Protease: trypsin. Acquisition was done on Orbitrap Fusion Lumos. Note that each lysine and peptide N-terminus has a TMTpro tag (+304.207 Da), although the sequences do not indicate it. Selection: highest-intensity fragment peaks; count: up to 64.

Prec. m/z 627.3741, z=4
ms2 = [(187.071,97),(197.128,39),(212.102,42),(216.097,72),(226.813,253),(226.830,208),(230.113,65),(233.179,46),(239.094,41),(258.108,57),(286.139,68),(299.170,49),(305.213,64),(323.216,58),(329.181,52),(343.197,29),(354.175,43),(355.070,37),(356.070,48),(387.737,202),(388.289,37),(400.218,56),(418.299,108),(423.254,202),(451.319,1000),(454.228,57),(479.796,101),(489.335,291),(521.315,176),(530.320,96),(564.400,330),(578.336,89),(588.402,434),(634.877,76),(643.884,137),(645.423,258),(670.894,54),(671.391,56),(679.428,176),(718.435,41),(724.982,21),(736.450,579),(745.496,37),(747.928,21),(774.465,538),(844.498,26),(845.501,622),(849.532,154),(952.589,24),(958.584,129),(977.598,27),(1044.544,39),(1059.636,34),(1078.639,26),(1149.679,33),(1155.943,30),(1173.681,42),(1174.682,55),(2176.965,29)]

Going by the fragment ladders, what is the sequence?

The precursor ion (m/z 627.3741, charge 4+) has a neutral mass of 2505.467 Da.

y series read C-terminus first; origin at water plus a proton (19.018):
y1 451.319: +432.301 = K(+304.21)
y2 564.400: +113.081 = L/I
y3 679.428: +115.028 = D
y4 736.450: +57.022 = G
y5 849.532: +113.082 = L/I
y6 977.598: +128.066 = Q
y7 1078.639: +101.041 = T
y8 1149.679: +71.040 = A
Spacing between the final y ion and MH+: 1356.80 = a gap (residues unknown)

In the b series, reading runs from the N-terminus and begins at a proton (1.007):
b1 418.299: +417.292 = L/I with the terminal +304.21
b2 489.335: +71.036 = A
b3 588.402: +99.067 = V
b4 645.423: +57.021 = G
b5 774.465: +129.042 = E
b6 845.501: +71.036 = A
b7 958.584: +113.083 = L/I
b8 1059.636: +101.052 = T
b9 1173.681: +114.045 = N

From b 1173.681, y 1149.679 and the neutral mass: 184.12 = possibly A + L/I

That gives LAVGEALTN[184.12]ATQLGDLK; these steps do not settle the rest. Each L may be isoleucine.

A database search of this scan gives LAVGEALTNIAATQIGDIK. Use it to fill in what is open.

IA weighs 184.121, for the gap of 184.12.
Total: 2505.466 Da calculated, 2505.467 Da from the precursor.

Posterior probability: 0.99
Interpreted peaks: [(451.32, "y1"), (845.50, "b6"), (736.45, "y4"), (774.47, "b5"), (588.40, "b3"), (564.40, "y2"), (489.34, "b2"), (645.42, "b4"), (679.43, "y3"), (849.53, "y5"), (958.58, "b7"), (418.30, "b1"), (187.07, "internal GE"), (216.10, "internal TN"), (286.14, "internal VGE"), (230.11, "internal TQ"), (305.21, "intact tag"), (258.11, "internal GEA"), (400.22, "internal ALTN"), (1174.68, "b9 isotope"), (329.18, "internal LTN"), (299.17, "internal NIA"), (212.10, "internal TQ-H2O"), (1173.68, "b9"), (718.44, "y4-H2O"), (1059.64, "b8"), (1149.68, "y8"), (343.20, "internal TQI"), (977.60, "y6"), (1078.64, "y7")]